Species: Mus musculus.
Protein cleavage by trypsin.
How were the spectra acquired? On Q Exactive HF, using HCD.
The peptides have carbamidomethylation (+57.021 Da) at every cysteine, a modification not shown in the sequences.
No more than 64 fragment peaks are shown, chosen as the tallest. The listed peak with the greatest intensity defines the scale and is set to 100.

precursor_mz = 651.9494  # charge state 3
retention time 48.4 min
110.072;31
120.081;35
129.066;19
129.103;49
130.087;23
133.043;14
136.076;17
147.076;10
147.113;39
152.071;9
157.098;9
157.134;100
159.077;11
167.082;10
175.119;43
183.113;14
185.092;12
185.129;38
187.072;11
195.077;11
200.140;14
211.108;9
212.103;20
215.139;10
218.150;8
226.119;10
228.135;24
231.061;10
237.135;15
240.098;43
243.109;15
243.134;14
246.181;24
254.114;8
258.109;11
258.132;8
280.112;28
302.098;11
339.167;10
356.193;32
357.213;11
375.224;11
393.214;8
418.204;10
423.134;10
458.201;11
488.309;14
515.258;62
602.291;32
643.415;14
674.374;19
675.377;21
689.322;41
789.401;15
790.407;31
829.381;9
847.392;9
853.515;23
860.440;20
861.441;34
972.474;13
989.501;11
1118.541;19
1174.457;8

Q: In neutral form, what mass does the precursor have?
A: Taking the proton mass 1.00728 off the m/z and then multiplying by 3 gives 1952.826 Da.

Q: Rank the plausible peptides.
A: LNQVCFDDDGTSSPQDR
How sure: 0.99

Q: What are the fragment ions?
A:
- y4, 515.258
- y1, 175.119
- y6, 689.322
- F immonium, 120.081
- b3, 356.193
- y5, 602.291
- b2, 228.135
- C(cam) immonium, 133.043
- a2, 200.140
- y3, 418.204
- int. CFD, 423.134
- b3-NH3, 339.167
- b2-NH3, 211.108
- y8, 847.392
- y8-H2O, 829.381
- y4^2+, 258.132
- y11-H2O, 1174.457

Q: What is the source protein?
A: Nuclear pore complex protein Nup93 (Nup93, Q8BJ71), residues 418 to 434.

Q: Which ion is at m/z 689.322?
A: m/z 689.322 is labelled y6, which refers to the last 6 residues (SSPQDR), charge 1+.